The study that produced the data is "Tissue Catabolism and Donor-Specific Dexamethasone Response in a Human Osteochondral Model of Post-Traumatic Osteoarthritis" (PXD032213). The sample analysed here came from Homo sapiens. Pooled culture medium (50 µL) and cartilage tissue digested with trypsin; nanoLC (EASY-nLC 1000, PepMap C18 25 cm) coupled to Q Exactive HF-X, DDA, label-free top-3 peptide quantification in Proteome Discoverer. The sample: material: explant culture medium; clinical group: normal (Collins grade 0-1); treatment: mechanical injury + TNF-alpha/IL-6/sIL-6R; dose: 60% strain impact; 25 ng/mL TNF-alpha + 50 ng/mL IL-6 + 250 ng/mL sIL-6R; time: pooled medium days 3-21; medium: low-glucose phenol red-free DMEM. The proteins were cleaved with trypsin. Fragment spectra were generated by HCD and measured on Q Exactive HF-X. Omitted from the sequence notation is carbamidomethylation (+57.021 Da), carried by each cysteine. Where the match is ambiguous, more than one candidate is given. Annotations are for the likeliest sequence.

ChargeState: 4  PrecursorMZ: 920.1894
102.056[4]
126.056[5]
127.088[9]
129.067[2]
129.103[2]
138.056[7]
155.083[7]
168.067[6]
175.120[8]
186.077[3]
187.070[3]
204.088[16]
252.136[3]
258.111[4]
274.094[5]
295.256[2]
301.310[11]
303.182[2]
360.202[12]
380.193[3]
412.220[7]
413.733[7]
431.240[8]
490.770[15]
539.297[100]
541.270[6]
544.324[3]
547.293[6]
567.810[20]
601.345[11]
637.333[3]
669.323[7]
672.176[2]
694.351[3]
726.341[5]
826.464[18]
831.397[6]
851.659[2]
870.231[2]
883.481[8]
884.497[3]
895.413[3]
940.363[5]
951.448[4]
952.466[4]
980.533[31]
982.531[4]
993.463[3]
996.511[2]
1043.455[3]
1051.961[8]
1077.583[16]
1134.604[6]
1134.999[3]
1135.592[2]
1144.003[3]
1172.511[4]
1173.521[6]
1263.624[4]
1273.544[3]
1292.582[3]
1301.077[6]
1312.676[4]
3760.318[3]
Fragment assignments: {"y1": 175.120, "y2": 303.182, "y3": 360.202, "y4": 431.240, "y5": 544.324, "y6": 601.345, "y8": 826.464, "y8^2": 413.733, "y9": 883.481, "y10": 980.533, "y10^2": 490.770, "y11": 1077.583, "y11^2": 539.297, "y12": 1134.604, "y12^2": 567.810, "b2": 129.067, "b3": 258.111, "b6": 541.270, "b7": 669.323, "b8": 726.341, "b11": 951.448, "b18^2": 831.397, "b23^2": 1051.961, "b25^2": 1144.003, "b26^2": 1172.511, "b29^2": 1301.077, "b23-NH3^2": 1043.455, "b25-H2O^2": 1134.999, "b29-NH3^2": 1292.582, "internal GP-CO": 127.088, "internal GP": 155.083, "internal GPP": 252.136, "internal PGPQ": 380.193, "internal P[+15.9949]GLQ": 412.220, "E immonium": 102.056}
Putative peptide: AGEP[+15.9949]GLQGPAGPP[+15.9949]GEKGEPGDDGPSGAEGPPGPQGLAGQR [moderate]
Observed mass: 3676.728 Da